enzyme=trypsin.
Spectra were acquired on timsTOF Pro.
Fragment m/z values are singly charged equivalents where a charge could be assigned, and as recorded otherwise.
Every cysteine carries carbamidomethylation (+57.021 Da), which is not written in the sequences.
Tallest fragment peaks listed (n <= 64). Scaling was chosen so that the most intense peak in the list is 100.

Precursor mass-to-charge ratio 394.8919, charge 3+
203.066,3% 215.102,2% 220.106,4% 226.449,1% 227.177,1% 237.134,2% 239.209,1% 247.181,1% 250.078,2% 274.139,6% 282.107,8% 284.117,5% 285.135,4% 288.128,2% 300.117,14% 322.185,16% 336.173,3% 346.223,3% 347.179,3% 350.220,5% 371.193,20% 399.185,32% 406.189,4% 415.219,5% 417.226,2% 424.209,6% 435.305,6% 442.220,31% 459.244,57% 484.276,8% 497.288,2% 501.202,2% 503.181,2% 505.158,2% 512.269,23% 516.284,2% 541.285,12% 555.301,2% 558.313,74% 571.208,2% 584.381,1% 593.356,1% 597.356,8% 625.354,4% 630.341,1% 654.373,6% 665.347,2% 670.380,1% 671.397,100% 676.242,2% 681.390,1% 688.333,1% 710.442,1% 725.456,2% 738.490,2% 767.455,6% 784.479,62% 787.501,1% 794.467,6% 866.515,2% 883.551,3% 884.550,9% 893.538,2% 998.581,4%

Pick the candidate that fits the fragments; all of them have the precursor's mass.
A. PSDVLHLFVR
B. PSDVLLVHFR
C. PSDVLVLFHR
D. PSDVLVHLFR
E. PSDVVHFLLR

Answer: B, PSDVLLVHFR. b and y ions matched in the spectrum: 7 for A, 11 for B, 8 for C, 8 for D and 5 for E.

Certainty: 99%
Peak identities: 671.40 [y5], 558.31 [y4], 784.48 [y6], 459.24 [y3], 399.19 [b4], 442.22 [y3-NH3], 512.27 [b5], 371.19 [a4], 322.19 [y2], 300.12 [b3], 541.29 [y4-NH3], 282.11 [b3-H2O], 597.36 [a6], 484.28 [a5], 654.37 [y5-NH3], 767.46 [y6-NH3], 415.22 [int. SDVL], 350.22 [int. LVH], 625.35 [b6], 285.14 [int. HF], 998.58 [y8], 203.07 [int. SD], 883.55 [y7], 497.29 [int. LVHF], 237.13 [int. VH], 215.10 [int. DV], 866.52 [y7-NH3]